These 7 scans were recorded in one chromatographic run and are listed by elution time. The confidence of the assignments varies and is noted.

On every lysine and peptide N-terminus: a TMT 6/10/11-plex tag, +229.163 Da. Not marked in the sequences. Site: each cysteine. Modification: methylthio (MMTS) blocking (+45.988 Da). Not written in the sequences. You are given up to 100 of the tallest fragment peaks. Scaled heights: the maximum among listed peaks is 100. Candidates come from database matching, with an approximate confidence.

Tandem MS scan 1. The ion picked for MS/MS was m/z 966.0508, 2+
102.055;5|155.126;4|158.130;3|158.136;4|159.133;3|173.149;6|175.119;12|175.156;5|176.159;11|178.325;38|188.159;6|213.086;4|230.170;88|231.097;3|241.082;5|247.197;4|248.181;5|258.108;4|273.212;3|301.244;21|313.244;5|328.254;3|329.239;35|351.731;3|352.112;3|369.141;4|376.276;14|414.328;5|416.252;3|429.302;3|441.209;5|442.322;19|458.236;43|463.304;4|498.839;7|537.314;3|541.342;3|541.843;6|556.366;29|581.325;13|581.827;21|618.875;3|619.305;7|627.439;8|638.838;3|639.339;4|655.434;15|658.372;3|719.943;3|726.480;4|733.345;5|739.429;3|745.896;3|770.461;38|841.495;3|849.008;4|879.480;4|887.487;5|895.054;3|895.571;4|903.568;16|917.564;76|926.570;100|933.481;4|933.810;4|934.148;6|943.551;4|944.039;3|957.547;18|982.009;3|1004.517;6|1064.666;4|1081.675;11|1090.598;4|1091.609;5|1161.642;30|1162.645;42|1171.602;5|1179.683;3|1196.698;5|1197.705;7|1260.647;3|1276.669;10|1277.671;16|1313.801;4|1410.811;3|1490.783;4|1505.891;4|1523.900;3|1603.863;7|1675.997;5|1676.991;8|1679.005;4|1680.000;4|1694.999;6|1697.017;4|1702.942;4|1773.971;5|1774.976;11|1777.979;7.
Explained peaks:
376.276  y1+ +K
619.305  y2+ +Y(ph)
733.345  y3+ +N
1090.598  y4+ +K
1161.642  y5+ +A
581.325  y5++
1276.669  y6+ +N(deam)
638.838  y6++
329.239  b1+ +V
442.322  b2+ +I
556.366  b3+ +N
655.434  b4+ +V
770.461  b5+ +N(deam)
841.495  b6+ +A
301.244  a1+
414.328  a2+
627.439  a4+
957.547  parent-NH3++
658.372  internal N(deam)AKN
230.170  tag ion
639.339  y6++ isotope
1091.609  y4+ isotope
1162.645  y5+ isotope
1277.671  y6+ isotope
Interpretation: VINVN(deam)AKNY(ph)K
Posterior probability: 0.90

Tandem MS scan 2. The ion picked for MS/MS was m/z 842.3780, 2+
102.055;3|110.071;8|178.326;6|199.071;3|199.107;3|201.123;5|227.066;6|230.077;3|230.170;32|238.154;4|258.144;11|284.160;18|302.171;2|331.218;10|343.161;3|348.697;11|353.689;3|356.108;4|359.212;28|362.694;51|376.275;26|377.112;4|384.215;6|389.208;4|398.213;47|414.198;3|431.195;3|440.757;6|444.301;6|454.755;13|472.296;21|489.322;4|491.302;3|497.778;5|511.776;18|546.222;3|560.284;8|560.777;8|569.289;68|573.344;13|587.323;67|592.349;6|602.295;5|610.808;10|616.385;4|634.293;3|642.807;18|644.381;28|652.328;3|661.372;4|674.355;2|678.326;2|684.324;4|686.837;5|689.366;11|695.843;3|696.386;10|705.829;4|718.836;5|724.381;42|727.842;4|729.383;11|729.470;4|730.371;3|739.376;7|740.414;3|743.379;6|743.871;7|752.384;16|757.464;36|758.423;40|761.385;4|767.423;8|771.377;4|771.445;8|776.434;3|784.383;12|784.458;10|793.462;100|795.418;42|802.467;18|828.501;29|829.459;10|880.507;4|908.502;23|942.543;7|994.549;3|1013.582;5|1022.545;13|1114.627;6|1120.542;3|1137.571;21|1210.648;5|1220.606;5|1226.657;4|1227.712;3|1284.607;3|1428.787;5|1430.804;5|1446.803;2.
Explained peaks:
359.212  b1+ +E
472.296  b2+ +L
587.323  b3+ +D
724.381  b4+ +H
795.418  b5+ +A
908.502  b6+ +L
454.755  b6++
1022.545  b7+ +N
511.776  b7++
1137.571  b8+ +D
569.289  b8++
1284.607  b9+ +M(ox)
642.807  b9++
201.123  y2-H2O+
302.171  y3-H3PO4+
1120.542  b8-NH3+
560.284  b8-H2O++
560.777  b8-NH3++
1220.606  b9-CH4SO+
634.293  b9-NH3++
684.324  b10-H3PO4++
727.842  b11-H3PO4++
331.218  a1+
444.301  a2+
696.386  a4+
767.423  a5+
880.507  a6+
994.549  a7+
343.161  internal LND
377.112  internal NDM(ox)
414.198  internal ALND
102.055  imm(E)
110.071  imm(H)
230.170  tag ion
Interpretation: ELDHALNDM(ox)T(ph)SI
Posterior probability: 0.80
Other contenders: ELDHALNDM(ox)TS(ph)I, 0.15
The site of the modification is ambiguous.

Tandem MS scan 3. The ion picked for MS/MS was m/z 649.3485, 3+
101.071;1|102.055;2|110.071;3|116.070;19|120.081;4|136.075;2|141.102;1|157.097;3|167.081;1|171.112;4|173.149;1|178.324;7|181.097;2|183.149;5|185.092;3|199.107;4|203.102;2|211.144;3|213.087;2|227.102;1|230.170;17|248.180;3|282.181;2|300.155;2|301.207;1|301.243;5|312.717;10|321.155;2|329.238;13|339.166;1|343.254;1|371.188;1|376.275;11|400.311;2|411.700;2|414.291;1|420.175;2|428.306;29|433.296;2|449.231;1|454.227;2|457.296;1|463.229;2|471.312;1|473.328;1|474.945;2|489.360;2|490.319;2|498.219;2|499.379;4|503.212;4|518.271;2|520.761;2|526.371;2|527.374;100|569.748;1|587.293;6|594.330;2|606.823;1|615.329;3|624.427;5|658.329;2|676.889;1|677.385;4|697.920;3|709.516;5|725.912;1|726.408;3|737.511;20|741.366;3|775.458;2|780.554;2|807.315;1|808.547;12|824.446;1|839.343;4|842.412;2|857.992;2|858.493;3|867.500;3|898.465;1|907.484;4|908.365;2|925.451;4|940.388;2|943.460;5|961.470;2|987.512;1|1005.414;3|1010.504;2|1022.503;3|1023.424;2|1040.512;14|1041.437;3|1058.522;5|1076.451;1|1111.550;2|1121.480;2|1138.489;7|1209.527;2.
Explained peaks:
116.070  y1+ +P
203.102  y2+ +S
300.155  y3+ +P
454.227  y5+ +PG
940.388  y8+ +YRS(ph)
1041.437  y9+ +T
1138.489  y10+ +P
569.748  y10++
1209.527  y11+ +A
329.238  b1+ +V
428.306  b2+ +V
527.374  b3+ +V
624.427  b4+ +P
737.511  b5+ +I
808.547  b6+ +A
185.092  y2-H2O+
339.166  y4-H2O+
842.412  y8-H3PO4+
943.460  y9-H3PO4+
1023.424  y9-H2O+
1040.512  y10-H3PO4+
520.761  y10-H3PO4++
1111.550  y11-H3PO4+
697.920  b11-H3PO4++
301.243  a1+
400.311  a2+
499.379  a3+
709.516  a5+
780.554  a6+
171.112  internal PT-CO
181.097  internal PT-H2O
183.149  internal PI-CO
199.107  internal PT
211.144  internal PI
282.181  internal PIA
518.271  internal PTYR
136.075  imm(Y)
230.170  tag ion
Interpretation: VVVPIAPTYRS(ph)PGPSP
Posterior probability: 0.98

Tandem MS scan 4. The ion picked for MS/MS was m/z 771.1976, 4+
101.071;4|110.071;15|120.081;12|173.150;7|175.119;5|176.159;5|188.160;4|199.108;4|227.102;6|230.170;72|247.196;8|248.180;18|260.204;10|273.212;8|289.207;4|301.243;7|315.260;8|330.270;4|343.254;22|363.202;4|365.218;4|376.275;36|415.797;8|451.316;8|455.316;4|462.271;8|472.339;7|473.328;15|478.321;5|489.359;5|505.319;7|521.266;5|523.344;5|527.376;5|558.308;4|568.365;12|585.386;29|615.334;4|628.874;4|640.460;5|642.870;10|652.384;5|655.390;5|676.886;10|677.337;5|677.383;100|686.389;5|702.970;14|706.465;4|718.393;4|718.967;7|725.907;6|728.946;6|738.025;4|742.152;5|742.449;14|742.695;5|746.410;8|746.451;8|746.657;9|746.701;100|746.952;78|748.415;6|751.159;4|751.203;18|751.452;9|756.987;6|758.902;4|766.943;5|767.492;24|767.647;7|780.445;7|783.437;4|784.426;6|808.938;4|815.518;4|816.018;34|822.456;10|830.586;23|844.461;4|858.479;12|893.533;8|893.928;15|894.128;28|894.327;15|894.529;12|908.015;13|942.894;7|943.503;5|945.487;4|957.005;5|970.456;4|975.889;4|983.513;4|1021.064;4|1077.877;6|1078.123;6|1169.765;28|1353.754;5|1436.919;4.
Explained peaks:
376.275  y1+ +K
830.586  y3+ +PK
415.797  y3++
472.339  y4++ +I
1169.765  y6+ +PE
585.386  y6++
1436.919  y9+ +PAV
718.967  y9++
767.492  y10++ +P
816.018  y11++ +P
343.254  b1+ +I
527.376  b3+ +AI
640.460  b4+ +I
957.005  b15++
1353.754  b20++
677.383  b10-H3PO4++
725.907  b11-H3PO4++
858.479  b14-H3PO4++
908.015  b15-H3PO4++
1021.064  b17-H3PO4++
315.260  a1+
746.701  parent-H3PO4++++
766.943  parent-NH3++++
199.108  internal PE-CO
227.102  internal PE
363.202  internal PPPA
365.218  internal PPAV
455.316  internal PK
462.271  internal PPPAV
230.170  tag ion
746.952  parent-H3PO4++++ isotope
Interpretation: IAIIT(ph)Q(deam)REESPPPAVPEIPKK
Posterior probability: 0.90

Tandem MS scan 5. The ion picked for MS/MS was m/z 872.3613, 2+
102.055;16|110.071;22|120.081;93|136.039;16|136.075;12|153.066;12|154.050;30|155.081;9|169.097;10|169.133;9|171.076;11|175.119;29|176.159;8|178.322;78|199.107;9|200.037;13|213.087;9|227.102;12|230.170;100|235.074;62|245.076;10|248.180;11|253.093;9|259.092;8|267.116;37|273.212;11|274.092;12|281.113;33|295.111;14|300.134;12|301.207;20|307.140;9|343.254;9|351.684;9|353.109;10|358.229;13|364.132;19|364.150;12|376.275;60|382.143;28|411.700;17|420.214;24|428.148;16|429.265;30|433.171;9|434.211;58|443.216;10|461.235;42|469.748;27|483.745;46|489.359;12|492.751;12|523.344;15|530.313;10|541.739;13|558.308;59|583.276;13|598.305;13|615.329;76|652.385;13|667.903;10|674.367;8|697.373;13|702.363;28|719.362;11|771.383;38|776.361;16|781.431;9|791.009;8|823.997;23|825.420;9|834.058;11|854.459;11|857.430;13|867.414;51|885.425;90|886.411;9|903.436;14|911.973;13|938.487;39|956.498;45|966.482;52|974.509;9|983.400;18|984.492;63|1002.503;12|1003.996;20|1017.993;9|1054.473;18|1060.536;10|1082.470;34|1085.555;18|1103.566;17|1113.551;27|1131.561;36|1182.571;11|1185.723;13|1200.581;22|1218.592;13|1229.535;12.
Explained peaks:
281.113  y2+ +FD
428.148  y3+ +M(ox)
301.207  b1+ +A
358.229  b2+ +G
429.265  b3+ +A
558.308  b4+ +E
615.329  b5+ +G
702.363  b6+ +S
983.400  b8+ +S(ph)N
1082.470  b9+ +V
1229.535  b10+ +F
364.150  y3-CH4SO+
771.383  b7-H3PO4+
885.425  b8-H3PO4+
984.492  b9-H3PO4+
1131.561  b10-H3PO4+
1218.592  b11-H3PO4+
273.212  a1+
530.313  a4+
674.367  a6+
1054.473  a9+
364.132  internal FSM(ox)-H2O
382.143  internal FSM(ox)
102.055  imm(E)
120.081  imm(F)
230.170  tag ion
Interpretation: AGAEGSS(ph)NVFSM(ox)FD
Posterior probability: 0.98

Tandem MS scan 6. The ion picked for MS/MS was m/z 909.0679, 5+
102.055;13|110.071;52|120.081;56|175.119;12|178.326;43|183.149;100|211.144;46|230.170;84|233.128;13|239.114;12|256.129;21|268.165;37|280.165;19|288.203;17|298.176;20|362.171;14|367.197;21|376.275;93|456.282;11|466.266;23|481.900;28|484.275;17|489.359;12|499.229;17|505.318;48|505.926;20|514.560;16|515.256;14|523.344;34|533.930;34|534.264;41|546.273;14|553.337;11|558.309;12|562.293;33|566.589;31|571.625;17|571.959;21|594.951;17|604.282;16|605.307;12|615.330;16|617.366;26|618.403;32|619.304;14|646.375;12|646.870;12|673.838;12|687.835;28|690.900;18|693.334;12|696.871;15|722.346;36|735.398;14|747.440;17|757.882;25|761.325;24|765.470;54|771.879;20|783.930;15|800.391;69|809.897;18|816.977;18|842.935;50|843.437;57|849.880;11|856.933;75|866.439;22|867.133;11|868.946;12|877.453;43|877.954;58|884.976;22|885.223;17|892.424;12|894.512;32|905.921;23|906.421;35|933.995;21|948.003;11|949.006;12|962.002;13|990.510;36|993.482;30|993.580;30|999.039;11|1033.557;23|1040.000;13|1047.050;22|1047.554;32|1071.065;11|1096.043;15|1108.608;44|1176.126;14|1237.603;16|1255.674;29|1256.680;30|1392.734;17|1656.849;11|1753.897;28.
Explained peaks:
376.275  y1+ +K
505.318  y2+ +E
618.403  y3+ +L
765.470  y4+ +F
894.512  y5+ +Q(deam)
993.580  y6+ +V
1108.608  y7+ +D
1255.674  y8+ +F
1392.734  y9+ +H
696.871  y9++
1656.849  y11+ +YT
1753.897  y12+ +P
877.453  y12++
933.995  y13++ +I
735.398  b4+
993.482  b6+ +EE
1237.603  b8+ +PF
619.304  b8++
687.835  b9++ +H
514.560  b10+++ +S(ph)
566.589  b12+++ +VG
905.921  b13++ +L
604.282  b13+++
693.334  b16+++ +PIG
1096.043  b17++ +L
868.946  y12-NH3++
722.346  b10-H3PO4++
771.879  b11-H3PO4++
800.391  b12-H3PO4++
856.933  b13-H3PO4++
962.002  b15-H3PO4++
990.510  b16-H3PO4++
1047.050  b17-H3PO4++
183.149  internal LP-CO
211.144  internal LP
239.114  internal TH
268.165  internal GLP
280.165  internal PLS-H2O
298.176  internal PLS
362.171  internal PYT
484.275  internal PLSSV
499.229  internal PYTH
761.325  internal PYTHFD
102.055  imm(E)
110.071  imm(H)
120.081  imm(F)
230.170  tag ion
877.954  y12++ isotope
906.421  b13++ isotope
1047.554  b17-H3PO4++ isotope
1256.680  y8+ isotope
Interpretation: YRGEEEPFHS(ph)VGLPIGLPLSSVIPYTHFDVQ(deam)FLEK selected as M+1
Posterior probability: 0.90

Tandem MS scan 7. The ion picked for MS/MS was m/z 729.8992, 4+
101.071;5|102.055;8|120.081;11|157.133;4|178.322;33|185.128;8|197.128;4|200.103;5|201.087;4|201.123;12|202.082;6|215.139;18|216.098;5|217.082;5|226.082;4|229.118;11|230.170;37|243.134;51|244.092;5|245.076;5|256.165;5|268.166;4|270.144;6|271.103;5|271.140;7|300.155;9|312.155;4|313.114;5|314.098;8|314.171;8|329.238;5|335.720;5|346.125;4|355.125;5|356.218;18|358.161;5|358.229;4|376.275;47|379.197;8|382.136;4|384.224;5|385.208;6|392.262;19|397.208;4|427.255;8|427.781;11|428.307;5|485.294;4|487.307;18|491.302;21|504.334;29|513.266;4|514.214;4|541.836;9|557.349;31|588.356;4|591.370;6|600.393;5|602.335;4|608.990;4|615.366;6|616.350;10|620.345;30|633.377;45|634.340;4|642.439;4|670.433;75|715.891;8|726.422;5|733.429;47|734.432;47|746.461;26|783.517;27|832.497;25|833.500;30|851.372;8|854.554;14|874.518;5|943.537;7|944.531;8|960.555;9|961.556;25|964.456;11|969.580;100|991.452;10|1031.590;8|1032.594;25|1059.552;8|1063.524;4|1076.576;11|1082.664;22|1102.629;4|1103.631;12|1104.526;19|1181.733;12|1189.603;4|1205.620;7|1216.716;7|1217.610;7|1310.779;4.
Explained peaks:
329.238  b1+ +V
428.307  b2+ +V
557.349  b3+ +E
670.433  b4+ +L
783.517  b5+ +L
854.554  b6+ +A
969.580  b7+ +D
1082.664  b8+ +I
1181.733  b9+ +V
487.307  y2-H2O+
616.350  y3-H2O+
944.531  y6-H2O+
1059.552  y7-H2O+
642.439  a4+
300.155  internal LAD
356.218  internal ELL
358.161  internal LED
427.255  internal ELLA
600.393  internal IEK
101.071  imm(Q)
102.055  imm(E)
230.170  tag ion
Interpretation: VVELLADIVQNSSLEDSQIEKE
Posterior probability: 0.90

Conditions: Species sampled: Mus musculus. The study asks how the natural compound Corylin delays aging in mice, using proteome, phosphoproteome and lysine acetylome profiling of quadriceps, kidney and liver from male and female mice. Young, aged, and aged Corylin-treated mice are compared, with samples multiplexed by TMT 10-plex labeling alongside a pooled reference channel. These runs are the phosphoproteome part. Conditions of this sample: strain: C57BL/6J; material: quadriceps muscle; extract: TiO2 phosphopeptide enrichment (acetyl-lysine flow-through); sex: female; mixed groups: young, aged, aged + Corylin, pooled reference. For digestion, trypsin was used. Mass spectrometer: Orbitrap Fusion Lumos.